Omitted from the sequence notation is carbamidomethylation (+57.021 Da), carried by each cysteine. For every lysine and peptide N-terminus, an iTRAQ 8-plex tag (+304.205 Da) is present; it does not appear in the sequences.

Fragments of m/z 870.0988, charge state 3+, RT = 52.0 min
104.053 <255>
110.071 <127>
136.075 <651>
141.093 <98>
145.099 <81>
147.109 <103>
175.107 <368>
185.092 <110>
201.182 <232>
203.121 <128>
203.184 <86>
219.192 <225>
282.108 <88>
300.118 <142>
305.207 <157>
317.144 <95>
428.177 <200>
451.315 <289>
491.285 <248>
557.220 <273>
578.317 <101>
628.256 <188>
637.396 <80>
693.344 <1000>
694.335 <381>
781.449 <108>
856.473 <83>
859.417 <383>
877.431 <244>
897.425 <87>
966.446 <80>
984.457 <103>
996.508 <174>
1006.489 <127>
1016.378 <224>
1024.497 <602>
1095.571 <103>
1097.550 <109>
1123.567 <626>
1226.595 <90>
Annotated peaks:
m/z 136.075: Imm-Y
m/z 451.315: y1
m/z 637.396: y2
m/z 781.449: y4
m/z 897.425: b5
m/z 966.446: b6-H2O
m/z 984.457: b6
m/z 1097.550: b7
m/z 1226.595: b8
Call: YNADESLEETLEESGWK
Certainty: 0.90
Mods: only the fixed ones
Error: -2.1 ppm
Bond coverage: 7 of 16
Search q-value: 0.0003
Protein match: Transmembrane 9 superfamily member (C7M84_016049, A0A3R7PBH5)
Position in protein: 292-308
Observed mass: 2607.275 Da
Order not fixed by the main ion series: Y1-E5, E9-E13, S14-G15

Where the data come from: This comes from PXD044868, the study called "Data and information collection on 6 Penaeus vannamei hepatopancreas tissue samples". The sample is from Penaeus vannamei. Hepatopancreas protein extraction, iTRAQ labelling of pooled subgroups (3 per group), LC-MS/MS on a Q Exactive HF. Sample details: material: hepatopancreas; treatment: white spot syndrome virus infection; time: 12 h post infection. Proteolysis was carried out with trypsin. Acquisition instrument: Q Exactive HF.